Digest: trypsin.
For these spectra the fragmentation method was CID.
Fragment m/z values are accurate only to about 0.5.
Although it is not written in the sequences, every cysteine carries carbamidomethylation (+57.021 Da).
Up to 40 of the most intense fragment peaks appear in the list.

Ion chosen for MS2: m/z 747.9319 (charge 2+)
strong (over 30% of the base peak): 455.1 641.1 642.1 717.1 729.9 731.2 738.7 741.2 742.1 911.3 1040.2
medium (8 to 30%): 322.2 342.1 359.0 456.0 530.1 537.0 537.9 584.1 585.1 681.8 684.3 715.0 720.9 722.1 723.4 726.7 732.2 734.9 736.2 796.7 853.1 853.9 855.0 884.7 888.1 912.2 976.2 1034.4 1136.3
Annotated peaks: 359.0 is y3 +ALR, 741.2 is y7, 911.3 is y9 +GL, 1040.2 is y10 +E, 455.1 is b4, 584.1 is b5 +E, 641.1 is b6 +G, 1136.3 is b11, 736.2 is b7-H2O, 342.1 is b3 or y3-NH3, 738.7 is precursor-H2O++, 742.1 is y7 isotope, 912.2 is y9 isotope
ID: [+42.0106]-SVLIEGLPDAVALR
Estimated confidence: 90%
PTMs: acetylation on the N-terminus; Molecular formula: C67H115N17O21; Theoretical neutral mass: 1493.8453 Da; Error: +2.6 ppm; Backbone bonds with an ion: 5 of 13; Neutral mass: 1493.849 Da